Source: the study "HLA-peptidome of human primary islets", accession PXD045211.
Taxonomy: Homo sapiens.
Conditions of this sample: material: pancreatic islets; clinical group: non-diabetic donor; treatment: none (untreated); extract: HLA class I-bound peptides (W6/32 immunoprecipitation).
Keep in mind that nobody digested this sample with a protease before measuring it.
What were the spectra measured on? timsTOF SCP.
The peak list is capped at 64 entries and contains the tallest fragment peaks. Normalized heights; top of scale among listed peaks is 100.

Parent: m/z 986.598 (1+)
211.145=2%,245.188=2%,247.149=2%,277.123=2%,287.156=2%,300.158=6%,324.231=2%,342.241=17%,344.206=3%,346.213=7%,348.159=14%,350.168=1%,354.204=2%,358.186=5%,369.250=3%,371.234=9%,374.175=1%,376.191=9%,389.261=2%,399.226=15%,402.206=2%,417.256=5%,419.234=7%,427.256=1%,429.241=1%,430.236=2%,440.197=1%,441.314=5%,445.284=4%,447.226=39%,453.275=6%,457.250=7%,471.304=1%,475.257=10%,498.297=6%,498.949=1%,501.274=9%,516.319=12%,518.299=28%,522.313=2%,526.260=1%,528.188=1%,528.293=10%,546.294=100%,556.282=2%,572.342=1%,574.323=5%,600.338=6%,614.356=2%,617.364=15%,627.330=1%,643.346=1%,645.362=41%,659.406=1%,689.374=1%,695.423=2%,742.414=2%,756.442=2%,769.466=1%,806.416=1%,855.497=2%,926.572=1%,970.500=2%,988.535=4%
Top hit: VVAEFVPLI (prob. 0.98)
Modifications: none | Formula: C49H79N9O12 | Intensity explained: 69% | Protein: Transformation/transcription domain-associated protein (TRRAP, Q9Y4A5) | Species: Homo sapiens | Measured neutral mass: 985.591 Da
Peak labels: 211.15 = internal PL, 245.19 = y2+, 247.15 = internal FV, 277.12 = internal EF, 300.16 = internal VAE, 324.23 = y3-H2O+, 342.24 = y3+, 348.16 = internal AEF, 371.23 = a4+, 376.19 = internal EFV, 399.23 = b4+, 441.31 = y4+, 447.23 = internal VAEF, 518.30 = a5+, 528.29 = b5-H2O+, 546.29 = b5+, 617.36 = a6+, 645.36 = b6+, 742.41 = b7+, 855.50 = b8+